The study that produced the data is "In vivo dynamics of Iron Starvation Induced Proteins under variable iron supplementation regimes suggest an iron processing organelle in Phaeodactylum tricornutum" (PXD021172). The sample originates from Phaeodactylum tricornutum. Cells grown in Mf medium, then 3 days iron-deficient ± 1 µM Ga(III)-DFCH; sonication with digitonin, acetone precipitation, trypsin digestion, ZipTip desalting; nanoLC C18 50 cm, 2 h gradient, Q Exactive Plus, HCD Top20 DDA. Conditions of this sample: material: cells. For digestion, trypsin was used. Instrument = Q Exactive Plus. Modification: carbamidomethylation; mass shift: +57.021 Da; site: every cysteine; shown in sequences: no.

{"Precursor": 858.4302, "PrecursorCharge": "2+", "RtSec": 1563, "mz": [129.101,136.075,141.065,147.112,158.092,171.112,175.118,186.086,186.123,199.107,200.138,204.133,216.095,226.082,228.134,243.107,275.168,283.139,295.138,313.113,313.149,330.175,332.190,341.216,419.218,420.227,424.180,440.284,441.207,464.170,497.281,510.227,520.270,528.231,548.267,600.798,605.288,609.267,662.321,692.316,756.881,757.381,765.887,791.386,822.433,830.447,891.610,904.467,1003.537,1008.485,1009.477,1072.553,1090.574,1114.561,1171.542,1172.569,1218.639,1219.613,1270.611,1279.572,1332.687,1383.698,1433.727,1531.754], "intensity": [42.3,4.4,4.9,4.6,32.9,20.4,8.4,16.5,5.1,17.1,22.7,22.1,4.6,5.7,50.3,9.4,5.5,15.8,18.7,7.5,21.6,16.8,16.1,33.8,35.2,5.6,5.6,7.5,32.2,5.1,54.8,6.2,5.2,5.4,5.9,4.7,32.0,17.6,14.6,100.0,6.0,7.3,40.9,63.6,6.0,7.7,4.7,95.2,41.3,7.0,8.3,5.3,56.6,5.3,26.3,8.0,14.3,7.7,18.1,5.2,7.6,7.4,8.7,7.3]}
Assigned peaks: y1 147.112; y2 204.133; y3 275.168; y4 332.190; y5 419.218; y6 548.267; y7 605.288; y8 692.316; y9 791.386; y10 904.467; y11 1003.537; y12 1090.574; y13 1218.639; y14 1332.687; y15 1433.727; y16^2 765.887; b2 186.086; b3 283.139; y1-H2O 129.101; y2-H2O 186.123; y12-H2O 1072.553; y16-H2O^2 756.881; y16-NH3^2 757.381; b6-NH3 609.267; a2 158.092; int PT-CO 171.112; int PT 199.107; int TN 216.095; int NQ 243.107; int PTN-H2O 295.138; int PTN 313.149; int PTNQ 441.207
Best hit: NAPTNQSVLVSGESGAGK
Est. probability: 0.99
Alternatives: n/a
Chemical formula: C70H118N22O28
Error: -1.6 ppm
Share of listed intensity explained: 68%
From protein: Myosin B (C6JVY4)
Order taken from the database: N1-A2